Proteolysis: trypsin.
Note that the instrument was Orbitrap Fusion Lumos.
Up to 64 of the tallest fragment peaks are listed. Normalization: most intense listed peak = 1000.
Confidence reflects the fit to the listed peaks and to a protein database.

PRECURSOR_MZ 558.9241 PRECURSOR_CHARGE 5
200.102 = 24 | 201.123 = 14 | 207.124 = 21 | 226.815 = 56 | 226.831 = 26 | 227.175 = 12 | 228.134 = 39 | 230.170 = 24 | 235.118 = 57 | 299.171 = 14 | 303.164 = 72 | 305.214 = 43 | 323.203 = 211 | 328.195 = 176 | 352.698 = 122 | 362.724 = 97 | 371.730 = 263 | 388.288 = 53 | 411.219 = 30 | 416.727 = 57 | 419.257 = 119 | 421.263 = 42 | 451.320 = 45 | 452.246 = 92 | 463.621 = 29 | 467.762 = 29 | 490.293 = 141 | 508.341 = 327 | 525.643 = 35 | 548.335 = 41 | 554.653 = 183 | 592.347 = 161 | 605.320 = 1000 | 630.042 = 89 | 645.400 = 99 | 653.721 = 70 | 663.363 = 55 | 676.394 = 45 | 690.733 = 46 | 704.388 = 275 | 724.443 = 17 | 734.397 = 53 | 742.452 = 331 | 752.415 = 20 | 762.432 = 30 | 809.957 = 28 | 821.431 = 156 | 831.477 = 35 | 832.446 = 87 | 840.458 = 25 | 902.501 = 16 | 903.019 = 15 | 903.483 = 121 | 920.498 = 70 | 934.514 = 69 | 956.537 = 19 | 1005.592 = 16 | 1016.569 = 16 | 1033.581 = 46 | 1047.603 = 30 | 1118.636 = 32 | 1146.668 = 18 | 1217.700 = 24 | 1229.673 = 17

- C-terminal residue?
  Lysine, i.e. K.

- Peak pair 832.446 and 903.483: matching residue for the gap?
  The spacing of 71.037 matches alanine (A), whose residue mass is 71.037.

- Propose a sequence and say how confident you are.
  [+304.2071]-NADVQAIISADK[+304.2071]DVPHGK[+304.2071] [near certain]

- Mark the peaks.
  451.320 [y1]; 508.341 [y2]; 645.400 [y3]; 323.203 [y3(2+)]; 742.452 [y4]; 371.730 [y4(2+)]; 421.263 [y5(2+)]; 463.621 [y7(3+)]; 525.643 [y9(3+)]; 831.477 [y10(2+)]; 554.653 [y10(3+)]; 592.347 [y11(3+)]; 630.042 [y12(3+)]; 653.721 [y13(3+)]; 419.257 [b1]; 490.293 [b2]; 605.320 [b3]; 704.388 [b4]; 832.446 [b5]; 903.483 [b6]; 1016.569 [b7]; 724.443 [y4-H2O]; 676.394 [a4]; 200.102 [int(QA)]; 201.123 [int(IS)]; 207.124 [int(PH-CO)]; 227.175 [int(II)]; 228.134 [int(VQ)]; 235.118 [int(PH)]; 299.171 [int(VQA)]; 548.335 [int(DK[+304.2071])]; 663.363 [int(DK[+304.2071]D)]; 734.397 [int(ADK[+304.2071]D)]; 762.432 [int(DK[+304.2071]DV)]; 305.214 [whole tag]

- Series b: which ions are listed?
  b1, b2, b3, b4, b5, b6 and b7.

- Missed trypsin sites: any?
  1, located after K12.

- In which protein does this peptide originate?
  Biopolymer transporter ExbD (AZI85_16825, A0A150WTF2), residues 95 to 112 (not unique: other genes encoding it, 3).

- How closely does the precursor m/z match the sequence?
  Since the calculated m/z is 558.9244, the error works out to -0.6 ppm.